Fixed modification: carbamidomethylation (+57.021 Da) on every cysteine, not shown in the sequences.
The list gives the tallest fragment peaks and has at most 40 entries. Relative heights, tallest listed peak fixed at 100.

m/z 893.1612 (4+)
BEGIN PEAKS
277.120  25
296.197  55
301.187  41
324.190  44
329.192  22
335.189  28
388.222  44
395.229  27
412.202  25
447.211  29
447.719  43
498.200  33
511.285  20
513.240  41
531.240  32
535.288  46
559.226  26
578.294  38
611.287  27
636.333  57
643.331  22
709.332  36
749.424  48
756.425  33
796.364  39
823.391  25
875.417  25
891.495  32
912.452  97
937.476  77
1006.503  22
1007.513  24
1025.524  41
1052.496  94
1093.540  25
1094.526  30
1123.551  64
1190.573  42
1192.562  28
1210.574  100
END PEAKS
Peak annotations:
m/z 335.189: y_3 +TSK
m/z 578.294: y_5 +GW
m/z 709.332: y_6 +M
m/z 796.364: y_7 +S
m/z 447.211: y_8++ +P
m/z 1006.503: y_9 +L
m/z 1093.540: y_10 +S
m/z 1190.573: y_11 +P
m/z 1094.526: y_19++
m/z 875.417: y_8-H2O
m/z 296.197: b_3-H2O
m/z 395.229: internal PSLP
m/z 1007.513: y_9 isotope
Matches:
* VTLFEGENFQGCKFELSDDYPSLPSMGWTSK (prob. 0.90)
Modifications: only the fixed ones
Theoretical neutral mass: 3568.6167 Da
Precursor error: -0.3 ppm
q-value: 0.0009
Source protein: Beta-crystallin A2 (Cryba2, Q9JJV1)
Position in protein: 108-138
Organism: Mus musculus
Observed mass: 3568.616 Da
Order not shown by the fragments: V1-C12, K13-Y20, G27-W28, T29-K31

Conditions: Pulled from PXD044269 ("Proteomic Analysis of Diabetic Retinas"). Organism: Mus musculus. Recorded for this sample: strain: C57BL/6J; material: retina; extract: global proteome (no glycan enrichment). The protein sample was treated with trypsin for digestion. How were the spectra acquired? On LTQ Orbitrap Velos, using HCD.